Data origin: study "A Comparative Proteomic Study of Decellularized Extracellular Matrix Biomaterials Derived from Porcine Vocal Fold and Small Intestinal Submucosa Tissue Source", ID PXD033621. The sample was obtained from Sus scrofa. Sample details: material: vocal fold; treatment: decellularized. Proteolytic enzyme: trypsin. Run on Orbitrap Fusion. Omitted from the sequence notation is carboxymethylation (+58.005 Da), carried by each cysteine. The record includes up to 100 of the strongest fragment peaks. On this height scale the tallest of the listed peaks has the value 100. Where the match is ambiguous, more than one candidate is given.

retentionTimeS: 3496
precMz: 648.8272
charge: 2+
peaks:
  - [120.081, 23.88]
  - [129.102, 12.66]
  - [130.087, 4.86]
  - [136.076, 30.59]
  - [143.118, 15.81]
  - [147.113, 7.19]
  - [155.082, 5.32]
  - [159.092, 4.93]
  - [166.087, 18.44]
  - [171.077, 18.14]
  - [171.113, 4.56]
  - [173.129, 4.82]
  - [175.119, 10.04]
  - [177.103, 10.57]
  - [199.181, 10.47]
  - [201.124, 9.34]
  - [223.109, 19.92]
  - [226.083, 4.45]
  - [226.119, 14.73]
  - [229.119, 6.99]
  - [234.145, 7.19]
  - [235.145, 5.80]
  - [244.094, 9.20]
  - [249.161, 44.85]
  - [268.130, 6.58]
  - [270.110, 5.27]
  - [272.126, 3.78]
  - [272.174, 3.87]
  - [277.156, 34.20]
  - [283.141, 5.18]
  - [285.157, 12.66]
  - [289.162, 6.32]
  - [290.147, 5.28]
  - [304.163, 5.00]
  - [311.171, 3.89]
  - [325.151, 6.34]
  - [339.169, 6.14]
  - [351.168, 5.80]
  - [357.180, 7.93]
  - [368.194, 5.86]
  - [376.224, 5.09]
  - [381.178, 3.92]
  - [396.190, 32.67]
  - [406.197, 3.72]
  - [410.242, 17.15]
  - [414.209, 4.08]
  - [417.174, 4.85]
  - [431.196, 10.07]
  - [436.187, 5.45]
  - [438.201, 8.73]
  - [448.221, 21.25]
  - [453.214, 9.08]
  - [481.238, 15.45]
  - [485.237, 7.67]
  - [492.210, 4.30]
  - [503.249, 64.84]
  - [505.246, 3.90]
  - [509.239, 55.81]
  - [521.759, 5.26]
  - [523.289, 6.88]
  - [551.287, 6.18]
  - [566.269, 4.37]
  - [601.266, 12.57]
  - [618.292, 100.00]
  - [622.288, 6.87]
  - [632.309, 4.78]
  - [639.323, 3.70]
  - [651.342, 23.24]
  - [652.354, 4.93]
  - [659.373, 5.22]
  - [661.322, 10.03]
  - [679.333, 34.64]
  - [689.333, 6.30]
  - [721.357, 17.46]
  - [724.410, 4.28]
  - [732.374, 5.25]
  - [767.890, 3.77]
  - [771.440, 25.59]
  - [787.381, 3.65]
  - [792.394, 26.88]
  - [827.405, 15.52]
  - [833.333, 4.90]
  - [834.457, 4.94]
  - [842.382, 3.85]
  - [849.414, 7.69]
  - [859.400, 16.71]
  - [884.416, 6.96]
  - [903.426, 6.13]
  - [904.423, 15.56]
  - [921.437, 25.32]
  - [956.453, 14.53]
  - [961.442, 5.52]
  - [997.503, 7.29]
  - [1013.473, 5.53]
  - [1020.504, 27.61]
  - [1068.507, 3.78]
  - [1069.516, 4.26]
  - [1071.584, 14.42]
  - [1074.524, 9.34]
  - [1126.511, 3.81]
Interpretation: LYVEAAFPGDSK
Estimated probability: 99%
Modified residues: none
Explained intensity: 30%
Cleavages seen: 8 of 11
Observed mass: 1295.640 Da
Matched peaks: 120.081: immonium F; 129.102: y1-H2O; 130.087: y1-NH3; 136.076: immonium Y; 147.113: y1; 234.145: y2; 249.161: a2; 270.110: int(PGD); 272.126: int(EAA); 277.156: b2; 376.224: b3; 406.197: y4; 485.237: y5-H2O; 503.249: y5; 632.309: y6-H2O; 721.357: y7; 792.394: y8; 903.426: y9-H2O; 921.437: y9; 1020.504: y10